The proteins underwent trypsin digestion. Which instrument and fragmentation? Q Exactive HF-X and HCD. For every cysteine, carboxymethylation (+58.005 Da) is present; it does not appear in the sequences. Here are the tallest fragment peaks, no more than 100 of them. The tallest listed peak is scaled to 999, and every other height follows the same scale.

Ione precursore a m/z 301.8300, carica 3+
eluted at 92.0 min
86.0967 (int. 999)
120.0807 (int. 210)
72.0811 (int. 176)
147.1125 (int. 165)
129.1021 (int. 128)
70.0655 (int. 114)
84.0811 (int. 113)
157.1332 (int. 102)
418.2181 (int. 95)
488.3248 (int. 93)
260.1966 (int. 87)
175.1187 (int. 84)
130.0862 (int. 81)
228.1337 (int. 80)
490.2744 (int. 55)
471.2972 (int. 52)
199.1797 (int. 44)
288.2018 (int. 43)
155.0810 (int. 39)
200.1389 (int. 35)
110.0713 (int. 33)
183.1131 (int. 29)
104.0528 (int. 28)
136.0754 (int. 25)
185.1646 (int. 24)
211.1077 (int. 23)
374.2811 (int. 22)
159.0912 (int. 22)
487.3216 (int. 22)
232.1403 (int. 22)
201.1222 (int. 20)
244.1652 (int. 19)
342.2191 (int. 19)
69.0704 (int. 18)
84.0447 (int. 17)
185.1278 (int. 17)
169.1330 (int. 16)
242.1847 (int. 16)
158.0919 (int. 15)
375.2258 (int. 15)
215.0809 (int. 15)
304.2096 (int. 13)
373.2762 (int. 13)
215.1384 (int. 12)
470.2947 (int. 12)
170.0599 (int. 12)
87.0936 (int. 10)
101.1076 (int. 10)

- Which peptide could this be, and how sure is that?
  * DATENLIK	probable

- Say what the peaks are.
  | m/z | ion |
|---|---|
| 84.0447 | Imm-E-H2O |
| 84.0811 | Imm-K-NH3 |
| 86.0967 | Imm-L/I |
| 101.1076 | Imm-K |
| 129.1021 | y1-H2O |
| 130.0862 | y1-NH3 |
| 147.1125 | y1 |
| 200.1389 | internal NL-CO |
| 228.1337 | internal NL |
| 242.1847 | y2-H2O |
| 244.1652 | y4++ |
| 260.1966 | y2 |
| 373.2762 | y3 |
| 470.2947 | y4-NH3 |
| 487.3216 | y4 |

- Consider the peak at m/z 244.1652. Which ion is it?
  The peak at m/z 244.1652 is assigned to y4++, which represents the last 4 residues (NLIK), charge 2+.

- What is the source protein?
  Testis-expressed protein 10 (Tex10, Q3URQ0, Mus musculus), residues 496 to 503.

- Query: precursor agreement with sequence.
  That is an error of -3.0 ppm, since the calculated m/z is 301.8309.